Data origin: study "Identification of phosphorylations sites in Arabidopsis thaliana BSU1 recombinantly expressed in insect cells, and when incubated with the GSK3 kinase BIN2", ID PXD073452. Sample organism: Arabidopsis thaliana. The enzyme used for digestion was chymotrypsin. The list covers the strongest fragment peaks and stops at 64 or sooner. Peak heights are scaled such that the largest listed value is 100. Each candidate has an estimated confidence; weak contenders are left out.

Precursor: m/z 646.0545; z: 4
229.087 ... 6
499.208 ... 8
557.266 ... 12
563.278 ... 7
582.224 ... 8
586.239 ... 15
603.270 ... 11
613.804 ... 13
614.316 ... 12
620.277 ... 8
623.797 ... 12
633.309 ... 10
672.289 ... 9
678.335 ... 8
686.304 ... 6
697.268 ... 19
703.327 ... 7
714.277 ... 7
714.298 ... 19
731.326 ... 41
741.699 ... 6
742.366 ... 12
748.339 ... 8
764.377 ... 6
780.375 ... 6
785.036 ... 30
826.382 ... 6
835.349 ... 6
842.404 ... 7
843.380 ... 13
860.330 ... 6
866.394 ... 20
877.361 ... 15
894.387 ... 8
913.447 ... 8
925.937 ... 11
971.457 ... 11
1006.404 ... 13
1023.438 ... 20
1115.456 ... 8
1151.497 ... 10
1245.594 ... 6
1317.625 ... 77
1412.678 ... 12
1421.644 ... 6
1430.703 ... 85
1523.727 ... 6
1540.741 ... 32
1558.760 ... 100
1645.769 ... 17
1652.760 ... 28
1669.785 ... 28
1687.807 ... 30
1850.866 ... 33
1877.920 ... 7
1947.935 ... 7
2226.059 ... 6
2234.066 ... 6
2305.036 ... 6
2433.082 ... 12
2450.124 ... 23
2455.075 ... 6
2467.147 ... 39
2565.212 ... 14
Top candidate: NNMRSQYEQLAEQNRKDAEAW
P(correct): 0.90
Mods: none; Elemental formula: C107H165N35O38S; Monoisotopic mass: 2580.1775 Da; Error: +4.4 ppm; Matched intensity: 68%; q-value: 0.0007; Protein's organism: Homo sapiens; Residues whose order the peaks leave open: M3-S5, E12-W21
Fragment assignments: 623.797 -> y(10)++; 1317.625 -> y(11); 1430.703 -> y(12); 1558.760 -> y(13); 1687.807 -> y(14); 563.278 -> y(14)+++; 1850.866 -> y(15); 925.937 -> y(15)++; 785.036 -> y(19)+++; 2467.147 -> y(20); 603.270 -> b(5); 731.326 -> b(6); 894.387 -> b(7); 1023.438 -> b(8); 1151.497 -> b(9); 971.457 -> y(8)-H2O; 1412.678 -> y(12)-H2O; 1540.741 -> y(13)-H2O; 1669.785 -> y(14)-H2O; 2450.124 -> y(20)-NH3; 499.208 -> b(4)-NH3; 586.239 -> b(5)-NH3; 714.298 -> b(6)-NH3; 877.361 -> b(7)-NH3; 1006.404 -> b(8)-NH3; 703.327 -> a(6); 866.394 -> a(7)